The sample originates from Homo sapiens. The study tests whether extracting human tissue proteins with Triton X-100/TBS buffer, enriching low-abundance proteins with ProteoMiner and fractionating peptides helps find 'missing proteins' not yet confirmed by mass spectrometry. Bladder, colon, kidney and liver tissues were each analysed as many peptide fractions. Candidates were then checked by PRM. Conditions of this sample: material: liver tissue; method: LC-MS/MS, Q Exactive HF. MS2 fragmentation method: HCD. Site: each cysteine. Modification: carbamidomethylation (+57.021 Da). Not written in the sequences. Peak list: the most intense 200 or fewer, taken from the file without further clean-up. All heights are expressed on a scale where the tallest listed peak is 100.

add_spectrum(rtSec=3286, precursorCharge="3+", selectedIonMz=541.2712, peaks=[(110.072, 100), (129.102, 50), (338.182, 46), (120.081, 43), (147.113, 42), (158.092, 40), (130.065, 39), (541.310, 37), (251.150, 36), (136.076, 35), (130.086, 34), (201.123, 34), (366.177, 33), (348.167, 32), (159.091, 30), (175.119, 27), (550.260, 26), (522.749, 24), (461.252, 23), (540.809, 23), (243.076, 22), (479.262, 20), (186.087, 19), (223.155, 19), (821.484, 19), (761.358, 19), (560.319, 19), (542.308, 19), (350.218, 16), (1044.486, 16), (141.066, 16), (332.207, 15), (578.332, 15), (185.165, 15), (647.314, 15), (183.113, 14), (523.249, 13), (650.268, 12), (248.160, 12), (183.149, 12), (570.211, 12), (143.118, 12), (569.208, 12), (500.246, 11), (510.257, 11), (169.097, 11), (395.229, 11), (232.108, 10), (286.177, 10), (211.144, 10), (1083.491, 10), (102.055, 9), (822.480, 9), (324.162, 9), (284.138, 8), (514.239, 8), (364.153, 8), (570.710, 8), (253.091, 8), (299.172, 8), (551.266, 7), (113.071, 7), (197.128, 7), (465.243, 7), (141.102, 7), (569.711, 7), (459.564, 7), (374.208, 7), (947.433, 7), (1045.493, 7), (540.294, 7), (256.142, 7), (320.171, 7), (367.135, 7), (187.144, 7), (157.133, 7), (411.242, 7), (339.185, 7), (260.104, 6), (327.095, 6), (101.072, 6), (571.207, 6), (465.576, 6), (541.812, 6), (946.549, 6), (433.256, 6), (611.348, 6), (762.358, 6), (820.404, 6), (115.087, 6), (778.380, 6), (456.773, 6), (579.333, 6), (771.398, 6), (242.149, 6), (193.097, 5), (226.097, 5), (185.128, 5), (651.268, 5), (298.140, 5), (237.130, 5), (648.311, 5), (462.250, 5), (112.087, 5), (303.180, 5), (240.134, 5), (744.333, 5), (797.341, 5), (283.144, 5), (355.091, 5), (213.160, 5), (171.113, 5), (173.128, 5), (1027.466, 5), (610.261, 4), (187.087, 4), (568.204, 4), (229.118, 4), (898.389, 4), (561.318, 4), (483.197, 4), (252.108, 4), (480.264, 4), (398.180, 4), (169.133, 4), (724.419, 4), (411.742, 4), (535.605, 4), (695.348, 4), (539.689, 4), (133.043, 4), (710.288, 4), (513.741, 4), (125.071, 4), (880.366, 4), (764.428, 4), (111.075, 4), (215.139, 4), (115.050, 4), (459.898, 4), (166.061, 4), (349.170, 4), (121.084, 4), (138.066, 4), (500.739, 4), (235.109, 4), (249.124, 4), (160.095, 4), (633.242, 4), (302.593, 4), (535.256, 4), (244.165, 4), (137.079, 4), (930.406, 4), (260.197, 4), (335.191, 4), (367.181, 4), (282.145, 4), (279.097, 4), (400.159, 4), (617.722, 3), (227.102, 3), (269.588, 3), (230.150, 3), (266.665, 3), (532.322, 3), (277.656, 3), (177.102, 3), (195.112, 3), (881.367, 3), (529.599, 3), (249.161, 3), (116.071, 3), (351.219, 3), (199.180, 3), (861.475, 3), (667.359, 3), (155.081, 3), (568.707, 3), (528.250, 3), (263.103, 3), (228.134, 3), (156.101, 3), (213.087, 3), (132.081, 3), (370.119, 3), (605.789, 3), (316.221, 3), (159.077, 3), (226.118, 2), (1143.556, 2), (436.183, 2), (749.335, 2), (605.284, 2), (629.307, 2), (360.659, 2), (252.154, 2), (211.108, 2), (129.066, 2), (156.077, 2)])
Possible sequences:
- EVHLVPWNHDFTK, 90%
Modifications: none | Formula: C76H108N20O20 | Theoretical neutral mass: 1620.8049 Da | Mass error: -8.1 ppm | Matched intensity: 51% | Backbone bonds with an ion: 11 of 12 | Species: Homo sapiens
Ion assignments: 102.055 = a1, 110.072 = imm(H), 111.075 = imm(H) 13C, 116.071 = y2-NH3^2, 120.081 = imm(F), 121.084 = imm(F) 13C, 129.102 = y1-H2O, 130.086 = y1-NH3, 147.113 = y1, 159.091 = imm(W), 160.095 = imm(W) 13C, 169.133 = VP-CO internal, 185.165 = LV-CO internal, 197.128 = VP internal, 201.123 = a2, 211.108 = b2-H2O, 213.160 = LV internal, 223.155 = HL-CO internal, 229.118 = b2, 230.150 = y2-H2O, 235.109 = DF-CO internal, 240.134 = b4^2, 248.160 = y2, 249.124 = FT internal, 249.161 = y2 13C, 251.150 = HL internal, 252.108 = NH internal, 252.154 = HL internal 13C, 253.091 = HD internal, 256.142 = PW-CO internal, 263.103 = DF internal, 284.138 = PW internal, 324.162 = y5^2, 338.182 = a3, 339.185 = a3 13C, 348.167 = b3-H2O, 349.170 = b3-H2O 13C, 350.218 = VHL internal, 351.219 = VHL internal 13C, 364.153 = DFT internal, 366.177 = b3, 367.135 = NHD internal, 367.181 = b3 13C, 395.229 = y3, 398.180 = PWN internal, 400.159 = HDF internal, 461.252 = b4-H2O, 479.262 = b4, 480.264 = b4 13C, 510.257 = y4, 513.741 = y8-H2O^2, 514.239 = y8-NH3^2, 522.749 = y8^2, 523.249 = y8^2 13C, 535.605 = prec-NH3^3, 560.319 = b5-H2O, 561.318 = b5-H2O 13C, 578.332 = b5, 579.333 = b5 13C, 605.789 = b10-NH3^2, 629.307 = y5-H2O, 647.314 = y5, 650.268 = PWNHD internal, 651.268 = PWNHD internal 13C, 744.333 = y6-NH3, 761.358 = y6, 762.358 = y6 13C, 797.341 = PWNHDF internal, 930.406 = y7-NH3, 947.433 = y7, 1027.466 = y8-NH3, 1044.486 = y8, 1045.493 = y8 13C, 1143.556 = y9